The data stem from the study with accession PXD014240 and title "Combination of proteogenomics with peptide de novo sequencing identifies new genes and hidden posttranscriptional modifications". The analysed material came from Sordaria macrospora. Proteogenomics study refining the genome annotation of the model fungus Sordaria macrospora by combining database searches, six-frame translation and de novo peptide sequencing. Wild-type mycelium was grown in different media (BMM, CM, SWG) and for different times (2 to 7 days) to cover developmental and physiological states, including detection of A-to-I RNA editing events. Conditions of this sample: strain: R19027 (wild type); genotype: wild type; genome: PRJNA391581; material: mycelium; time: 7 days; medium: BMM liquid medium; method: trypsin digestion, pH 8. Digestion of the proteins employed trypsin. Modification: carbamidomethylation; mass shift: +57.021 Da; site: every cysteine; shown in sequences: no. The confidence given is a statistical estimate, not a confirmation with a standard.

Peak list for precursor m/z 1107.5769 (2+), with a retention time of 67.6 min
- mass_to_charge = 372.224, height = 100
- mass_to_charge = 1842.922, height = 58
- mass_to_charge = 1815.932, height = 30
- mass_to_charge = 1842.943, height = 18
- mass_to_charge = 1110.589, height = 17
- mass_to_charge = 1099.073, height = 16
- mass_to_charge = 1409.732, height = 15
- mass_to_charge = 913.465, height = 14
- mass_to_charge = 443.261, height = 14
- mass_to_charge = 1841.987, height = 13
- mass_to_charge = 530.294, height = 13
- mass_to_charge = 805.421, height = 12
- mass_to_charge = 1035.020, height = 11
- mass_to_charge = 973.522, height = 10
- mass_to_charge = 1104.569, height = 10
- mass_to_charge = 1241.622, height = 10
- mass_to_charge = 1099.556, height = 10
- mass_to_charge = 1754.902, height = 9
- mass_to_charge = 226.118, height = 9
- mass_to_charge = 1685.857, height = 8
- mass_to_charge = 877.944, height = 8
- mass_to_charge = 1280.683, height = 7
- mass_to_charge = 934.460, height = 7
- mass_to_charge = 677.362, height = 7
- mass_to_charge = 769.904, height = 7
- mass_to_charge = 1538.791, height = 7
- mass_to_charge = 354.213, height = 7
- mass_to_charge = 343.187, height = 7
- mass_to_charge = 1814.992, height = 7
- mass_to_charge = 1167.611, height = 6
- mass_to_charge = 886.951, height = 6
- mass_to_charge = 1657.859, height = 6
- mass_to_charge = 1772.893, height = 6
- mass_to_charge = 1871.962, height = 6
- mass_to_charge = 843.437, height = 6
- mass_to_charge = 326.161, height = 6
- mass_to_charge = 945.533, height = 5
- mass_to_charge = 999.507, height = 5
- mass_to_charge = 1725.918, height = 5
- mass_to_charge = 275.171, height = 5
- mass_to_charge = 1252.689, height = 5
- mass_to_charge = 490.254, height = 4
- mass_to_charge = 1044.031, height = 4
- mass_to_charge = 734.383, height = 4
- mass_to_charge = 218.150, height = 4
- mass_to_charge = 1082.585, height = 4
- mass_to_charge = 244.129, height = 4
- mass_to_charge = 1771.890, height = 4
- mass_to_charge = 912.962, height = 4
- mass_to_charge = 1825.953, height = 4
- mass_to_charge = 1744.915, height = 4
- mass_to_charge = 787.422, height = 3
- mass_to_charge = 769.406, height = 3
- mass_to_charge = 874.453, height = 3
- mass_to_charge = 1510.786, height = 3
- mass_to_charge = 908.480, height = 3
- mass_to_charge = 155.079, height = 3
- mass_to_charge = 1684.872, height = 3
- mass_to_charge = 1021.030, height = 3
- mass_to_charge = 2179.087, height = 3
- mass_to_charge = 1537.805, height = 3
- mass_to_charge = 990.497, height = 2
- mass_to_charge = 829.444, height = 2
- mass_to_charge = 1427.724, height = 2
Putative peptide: WRFPSLSVHGIEGAFSAPGAK 99%
Calculated mass: 2213.1382 Da | Matched intensity: 69% | Cleavages seen: 15 of 20 | Species: Sordaria macrospora | Residues the ladder does not order: W1-R2, P4-L6, G13-A14, A20-K21
Ion assignments: [(218.150, "y2+"), (226.118, "int(APG)"), (275.171, "y3+"), (326.161, "b2-NH3+"), (343.187, "b2+"), (354.213, "y4-H2O+"), (372.224, "y4+"), (443.261, "y5+"), (490.254, "b3+"), (530.294, "y6+"), (677.362, "y7+"), (769.406, "b14++"), (787.422, "b6+"), (805.421, "y9+"), (874.453, "b7+"), (877.944, "b16-NH3++"), (912.962, "b17-H2O++"), (913.465, "b17-NH3++"), (934.460, "y10+"), (945.533, "a8+"), (973.522, "b8+"), (990.497, "b19-NH3++"), (1082.585, "a9+"), (1099.073, "parent-NH3++"), (1104.569, "y12+"), (1110.589, "b9+"), (1167.611, "b10+"), (1241.622, "y13+"), (1252.689, "a11+"), (1280.683, "b11+"), (1409.732, "b12+"), (1427.724, "y15+"), (1537.805, "b14+"), (1684.872, "b15+"), (1771.890, "b16+"), (1772.893, "b16+ M+1"), (1842.922, "b17+"), (1871.962, "y19+")]